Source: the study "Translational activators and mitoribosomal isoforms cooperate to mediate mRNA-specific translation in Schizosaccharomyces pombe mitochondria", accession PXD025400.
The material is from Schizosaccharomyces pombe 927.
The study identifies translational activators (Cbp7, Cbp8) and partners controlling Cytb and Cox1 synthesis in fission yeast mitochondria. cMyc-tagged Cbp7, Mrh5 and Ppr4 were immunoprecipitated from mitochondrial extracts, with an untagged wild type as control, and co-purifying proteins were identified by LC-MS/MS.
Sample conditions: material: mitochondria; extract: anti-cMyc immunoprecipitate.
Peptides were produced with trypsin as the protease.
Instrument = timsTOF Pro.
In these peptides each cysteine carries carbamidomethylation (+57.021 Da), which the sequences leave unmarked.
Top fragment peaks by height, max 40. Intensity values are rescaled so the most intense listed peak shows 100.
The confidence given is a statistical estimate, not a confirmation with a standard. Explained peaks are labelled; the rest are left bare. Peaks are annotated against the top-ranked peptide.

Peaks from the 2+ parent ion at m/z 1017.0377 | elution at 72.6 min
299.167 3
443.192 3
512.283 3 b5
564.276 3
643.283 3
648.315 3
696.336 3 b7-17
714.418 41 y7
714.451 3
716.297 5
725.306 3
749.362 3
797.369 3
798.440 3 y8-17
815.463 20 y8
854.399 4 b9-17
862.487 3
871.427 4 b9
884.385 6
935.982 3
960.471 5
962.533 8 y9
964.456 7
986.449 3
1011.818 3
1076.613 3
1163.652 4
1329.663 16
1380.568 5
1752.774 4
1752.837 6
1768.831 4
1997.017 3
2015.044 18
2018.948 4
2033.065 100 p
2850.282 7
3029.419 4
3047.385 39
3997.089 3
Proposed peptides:
#1 LQGVNSNSASLFTPGNVTVK [highly likely, 90%]
Molecular formula: C88H145N25O30
Error: +0.9 ppm
Explained intensity: 51%
Bond coverage: 5 of 19
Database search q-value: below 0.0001
Observed mass: 2032.061 Da